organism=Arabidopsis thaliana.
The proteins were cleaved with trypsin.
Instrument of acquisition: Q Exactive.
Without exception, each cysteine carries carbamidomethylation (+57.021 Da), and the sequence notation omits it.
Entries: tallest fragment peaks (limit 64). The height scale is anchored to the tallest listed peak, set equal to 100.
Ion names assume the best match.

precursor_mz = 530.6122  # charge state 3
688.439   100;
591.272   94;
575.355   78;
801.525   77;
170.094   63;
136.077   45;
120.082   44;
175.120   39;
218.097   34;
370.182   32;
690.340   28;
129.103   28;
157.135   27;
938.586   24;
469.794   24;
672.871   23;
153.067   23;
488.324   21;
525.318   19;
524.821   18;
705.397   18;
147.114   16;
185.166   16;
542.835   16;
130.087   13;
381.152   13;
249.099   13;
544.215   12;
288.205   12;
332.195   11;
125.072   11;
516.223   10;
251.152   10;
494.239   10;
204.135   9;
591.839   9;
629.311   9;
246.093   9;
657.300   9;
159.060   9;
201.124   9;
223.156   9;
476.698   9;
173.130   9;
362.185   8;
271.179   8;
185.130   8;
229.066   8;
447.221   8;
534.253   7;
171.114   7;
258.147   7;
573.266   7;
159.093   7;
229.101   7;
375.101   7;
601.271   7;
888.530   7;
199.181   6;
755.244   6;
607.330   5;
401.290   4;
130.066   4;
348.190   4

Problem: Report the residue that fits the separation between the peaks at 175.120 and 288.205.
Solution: It works out to 113.085, which fits leucine or isoleucine (L/I) (residue mass 113.084).

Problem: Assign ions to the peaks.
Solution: Y immonium = 136.08 | int. LS-CO = 173.13 | y1+ = 175.12 | int. LS = 201.12 | a2+ = 218.10 | int. HL-CO = 223.16 | b2-NH3+ = 229.07 | b2+ = 246.09 | int. HL = 251.15 | y2-NH3+ = 271.18 | y2+ = 288.21 | int. DQH = 381.15 | y3+ = 401.29 | y8++ = 469.79 | y4+ = 488.32 | int. DQHL = 494.24 | y9-H2O++ = 524.82 | y9-NH3++ = 525.32 | int. YDQH = 544.22 | y5+ = 575.36 | y11++ = 672.87 | y6+ = 688.44 | y7+ = 801.53 | y8+ = 938.59

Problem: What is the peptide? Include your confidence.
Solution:
- NMYDQHLLSSILR: 0.99

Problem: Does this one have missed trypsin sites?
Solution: No site was missed.

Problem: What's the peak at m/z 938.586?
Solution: The signal at m/z 938.586 corresponds to y8+, namely the last 8 residues (HLLSSILR), charge 1+.

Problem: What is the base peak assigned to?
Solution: The peak at m/z 688.439 is the ion y6+, which here means the last 6 residues (LSSILR), charge 1+.